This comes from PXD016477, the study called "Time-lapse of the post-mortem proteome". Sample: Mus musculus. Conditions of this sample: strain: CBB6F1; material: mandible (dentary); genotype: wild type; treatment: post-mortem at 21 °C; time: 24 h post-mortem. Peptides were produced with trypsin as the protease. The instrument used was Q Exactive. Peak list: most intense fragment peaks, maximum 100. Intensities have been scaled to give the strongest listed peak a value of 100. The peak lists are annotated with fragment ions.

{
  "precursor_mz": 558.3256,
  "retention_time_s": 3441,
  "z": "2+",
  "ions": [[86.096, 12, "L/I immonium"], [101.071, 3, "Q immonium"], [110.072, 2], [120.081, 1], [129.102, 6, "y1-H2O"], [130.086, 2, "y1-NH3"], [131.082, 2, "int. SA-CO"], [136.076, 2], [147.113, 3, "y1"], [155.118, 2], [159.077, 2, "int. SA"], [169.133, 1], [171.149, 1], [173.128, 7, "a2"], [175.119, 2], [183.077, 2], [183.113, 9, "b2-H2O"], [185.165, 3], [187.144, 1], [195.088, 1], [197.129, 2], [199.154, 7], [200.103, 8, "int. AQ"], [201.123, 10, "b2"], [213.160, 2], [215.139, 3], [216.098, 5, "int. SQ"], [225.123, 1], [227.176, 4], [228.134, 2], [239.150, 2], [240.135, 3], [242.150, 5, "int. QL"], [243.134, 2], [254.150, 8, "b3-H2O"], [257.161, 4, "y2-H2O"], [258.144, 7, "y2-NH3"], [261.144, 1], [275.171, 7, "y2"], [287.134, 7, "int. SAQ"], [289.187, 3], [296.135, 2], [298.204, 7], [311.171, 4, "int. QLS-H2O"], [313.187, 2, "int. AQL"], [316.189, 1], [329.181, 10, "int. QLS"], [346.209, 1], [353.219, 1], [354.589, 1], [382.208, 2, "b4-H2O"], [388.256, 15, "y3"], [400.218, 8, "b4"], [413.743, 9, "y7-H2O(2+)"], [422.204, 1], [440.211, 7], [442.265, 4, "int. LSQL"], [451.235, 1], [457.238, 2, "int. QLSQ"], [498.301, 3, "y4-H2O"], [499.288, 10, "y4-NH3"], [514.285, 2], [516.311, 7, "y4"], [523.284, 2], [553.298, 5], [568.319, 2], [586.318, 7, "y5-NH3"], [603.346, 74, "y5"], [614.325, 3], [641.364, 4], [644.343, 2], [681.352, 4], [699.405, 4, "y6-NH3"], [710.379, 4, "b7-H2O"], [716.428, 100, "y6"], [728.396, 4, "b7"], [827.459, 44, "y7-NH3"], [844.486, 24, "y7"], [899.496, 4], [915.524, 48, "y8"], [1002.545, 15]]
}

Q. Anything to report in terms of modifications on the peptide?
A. No modifications to list.

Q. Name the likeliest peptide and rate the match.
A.
  LSAQLSQLQK | 0.99